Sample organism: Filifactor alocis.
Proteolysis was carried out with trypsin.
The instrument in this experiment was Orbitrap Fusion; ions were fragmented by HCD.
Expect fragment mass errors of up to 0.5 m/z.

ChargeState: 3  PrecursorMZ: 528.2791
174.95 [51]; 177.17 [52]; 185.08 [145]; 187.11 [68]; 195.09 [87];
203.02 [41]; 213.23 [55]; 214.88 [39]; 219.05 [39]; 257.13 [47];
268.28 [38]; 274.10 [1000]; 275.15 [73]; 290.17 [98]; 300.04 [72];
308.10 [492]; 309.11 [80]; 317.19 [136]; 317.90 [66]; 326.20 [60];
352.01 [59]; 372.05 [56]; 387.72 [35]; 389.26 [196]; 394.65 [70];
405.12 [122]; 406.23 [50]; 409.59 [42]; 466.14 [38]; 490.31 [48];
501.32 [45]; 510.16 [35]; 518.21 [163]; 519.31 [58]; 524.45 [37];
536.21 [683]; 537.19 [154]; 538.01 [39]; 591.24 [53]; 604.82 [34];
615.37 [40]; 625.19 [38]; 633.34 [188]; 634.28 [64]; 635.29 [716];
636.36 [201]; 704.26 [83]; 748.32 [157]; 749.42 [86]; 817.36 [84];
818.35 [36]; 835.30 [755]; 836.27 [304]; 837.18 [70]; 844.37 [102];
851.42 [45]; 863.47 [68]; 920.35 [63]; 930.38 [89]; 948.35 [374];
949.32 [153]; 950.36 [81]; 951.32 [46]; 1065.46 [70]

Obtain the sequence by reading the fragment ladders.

Precursor: m/z 528.2791; charge: 3+; neutral mass: 1581.815 Da.

We read the y series from the C-terminus, starting from water plus a proton (19.018):
y1 174.95: +155.93 = R
y2 274.10: +99.15 = V
y3 389.26: +115.16 = D
y4 536.21: +146.95 = F
y5 635.29: +99.08 = V
y6 748.32: +113.03 = L/I
y7 863.47: +115.15 = D
y9 1065.46: +201.99 = maybe A + M, or D + S, or T + T; order not shown
End of the y ladder to MH+: 517.36 = a gap that this step does not resolve

Take a proton (1.007) as the start and read the b series from the N-terminus:
b 308.10: +307.09 = maybe C(+57.02) + F, or C(+57.02) + M(+15.99); order not shown
b 405.12: +97.02 = P
b 518.21: +113.09 = L/I
b 633.34: +115.13 = D
b 835.30: +201.96 = maybe A + M, or D + S, or T + T; order not shown
b 948.35: +113.05 = L/I

b 633.34 plus y 863.47 differs from the neutral mass plus two protons by 87.02 = S

That gives [307.09 Da]PLDSDLVFDVR; these steps do not settle the rest. L = Leu or Ile.

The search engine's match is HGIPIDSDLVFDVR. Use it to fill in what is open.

Gap 307.09 -> HGI (307.164)
Whole peptide: calculated 1581.815 Da, measured 1581.815.

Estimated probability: 99%
Fragment assignments: 174.95 = y1 | 195.09 = b2 or y3 2+ | 203.02 = b4 2+ | 257.13 = y2-NH3 | 274.10 = y2 | 290.17 = b3-H2O | 308.10 = b3 | 317.19 = b6 2+ | 389.26 = y3 | 405.12 = b4 | 518.21 = b5 | 519.31 = b5 M+1 | 536.21 = y4 | 537.19 = y4 M+1 | 633.34 = b6 | 634.28 = b6 M+1 | 635.29 = y5 | 636.36 = y5 M+1 | 748.32 = y6 | 749.42 = y6 M+1 | 817.36 = b8-H2O | 818.35 = b8-H2O M+1 | 835.30 = b8 | 836.27 = b8 M+1 | 863.47 = y7 | 930.38 = b9-H2O | 948.35 = b9 | 949.32 = b9 M+1 | 1065.46 = y9